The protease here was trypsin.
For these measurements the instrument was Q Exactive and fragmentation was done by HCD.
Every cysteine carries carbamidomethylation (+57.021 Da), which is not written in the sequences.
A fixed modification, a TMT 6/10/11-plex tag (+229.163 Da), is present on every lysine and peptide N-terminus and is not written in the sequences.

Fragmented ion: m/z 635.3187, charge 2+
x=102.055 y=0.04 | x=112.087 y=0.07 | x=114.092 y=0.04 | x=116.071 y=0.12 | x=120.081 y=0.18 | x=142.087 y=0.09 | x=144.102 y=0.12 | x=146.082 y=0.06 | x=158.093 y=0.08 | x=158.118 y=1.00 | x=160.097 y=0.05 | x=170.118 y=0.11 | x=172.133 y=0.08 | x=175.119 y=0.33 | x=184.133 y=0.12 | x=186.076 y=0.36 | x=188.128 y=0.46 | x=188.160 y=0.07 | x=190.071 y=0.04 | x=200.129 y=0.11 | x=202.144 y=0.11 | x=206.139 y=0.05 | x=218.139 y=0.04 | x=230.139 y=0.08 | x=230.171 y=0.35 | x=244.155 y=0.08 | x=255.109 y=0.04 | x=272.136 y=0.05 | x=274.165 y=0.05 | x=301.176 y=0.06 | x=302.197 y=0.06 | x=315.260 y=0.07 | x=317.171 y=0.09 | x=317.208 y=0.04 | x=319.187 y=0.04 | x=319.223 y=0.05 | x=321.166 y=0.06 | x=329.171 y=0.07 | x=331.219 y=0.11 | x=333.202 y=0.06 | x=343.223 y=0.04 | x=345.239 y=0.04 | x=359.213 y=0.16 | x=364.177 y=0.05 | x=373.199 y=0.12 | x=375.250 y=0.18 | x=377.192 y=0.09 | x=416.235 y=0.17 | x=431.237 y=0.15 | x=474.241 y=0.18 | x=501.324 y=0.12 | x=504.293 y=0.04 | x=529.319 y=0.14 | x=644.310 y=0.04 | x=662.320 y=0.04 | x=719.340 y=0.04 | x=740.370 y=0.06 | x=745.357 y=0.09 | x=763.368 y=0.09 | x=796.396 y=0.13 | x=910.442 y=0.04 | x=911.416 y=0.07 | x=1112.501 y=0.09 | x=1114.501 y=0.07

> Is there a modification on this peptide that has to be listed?
Negative.

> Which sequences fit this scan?
EDSTTFANR [99%]

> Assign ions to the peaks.
230.171 [whole tag]; 175.119 [y1+]; 474.241 [b2+]; 120.081 [imm(F)]; 359.213 [b1+]; 796.396 [y7+]; 331.219 [a1+]; 763.368 [b5+]; 745.357 [b5-H2O+]; 158.093 [y1-NH3+]; 112.087 [imm(R-NH3)]; 911.416 [y8+]; 272.136 [y2-NH3+]; 662.320 [b4+]; 910.442 [b6+]; 644.310 [b4-H2O+]; 102.055 [imm(E)]

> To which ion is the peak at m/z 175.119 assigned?
At m/z 175.119 the ion is y1+, which denotes the last residue (R), charge 1+.

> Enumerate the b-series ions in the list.
b1, b2, b4, b5 and b6.

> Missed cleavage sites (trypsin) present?
None.